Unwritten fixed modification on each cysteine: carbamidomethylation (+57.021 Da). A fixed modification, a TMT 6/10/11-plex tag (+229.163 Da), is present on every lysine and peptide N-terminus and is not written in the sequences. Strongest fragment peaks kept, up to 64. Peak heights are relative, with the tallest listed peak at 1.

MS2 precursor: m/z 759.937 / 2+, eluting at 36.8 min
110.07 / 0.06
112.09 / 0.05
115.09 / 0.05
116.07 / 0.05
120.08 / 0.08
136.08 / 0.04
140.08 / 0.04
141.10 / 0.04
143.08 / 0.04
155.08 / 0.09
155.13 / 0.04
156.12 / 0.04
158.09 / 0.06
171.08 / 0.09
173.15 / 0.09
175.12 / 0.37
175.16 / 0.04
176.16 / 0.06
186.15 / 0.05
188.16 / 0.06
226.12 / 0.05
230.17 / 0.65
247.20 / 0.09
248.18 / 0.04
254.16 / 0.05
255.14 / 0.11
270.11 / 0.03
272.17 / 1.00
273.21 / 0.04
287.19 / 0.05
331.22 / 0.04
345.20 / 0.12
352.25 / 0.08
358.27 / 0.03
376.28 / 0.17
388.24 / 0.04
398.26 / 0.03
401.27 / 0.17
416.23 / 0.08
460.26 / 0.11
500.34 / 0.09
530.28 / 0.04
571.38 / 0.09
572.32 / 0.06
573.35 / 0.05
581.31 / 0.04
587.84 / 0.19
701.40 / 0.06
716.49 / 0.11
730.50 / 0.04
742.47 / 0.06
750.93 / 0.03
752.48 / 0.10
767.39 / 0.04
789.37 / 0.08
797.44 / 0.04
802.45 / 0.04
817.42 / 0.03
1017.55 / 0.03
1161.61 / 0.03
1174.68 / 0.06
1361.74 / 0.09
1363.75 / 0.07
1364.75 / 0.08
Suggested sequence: DHAVDLIQK, carrying a sodium ion in place of a proton (+21.982 Da) at an undetermined site 15% or DATRARLPAYR 10%
The evidence is split between these peptides.
Fragment matches (top candidate):
imm. H	110.07
cleaved tag	230.17
b1	345.20
y1-H2O	358.27
y1	376.28
y8^2	587.84
y4	730.50
precursor-H2O^2	750.93
b5	789.37
y8	1174.68

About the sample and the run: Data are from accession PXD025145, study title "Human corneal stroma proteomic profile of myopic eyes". This sample is of Homo sapiens origin. Sample conditions: run type: fraction series; material: corneal stroma tissue (surgical lenticule); clinical group: myopia; tmt channels: low myopia (3 pools) and high myopia (3 pools); fraction: fraction 5. Enzyme: trypsin. How were the spectra acquired? On Q Exactive, using HCD.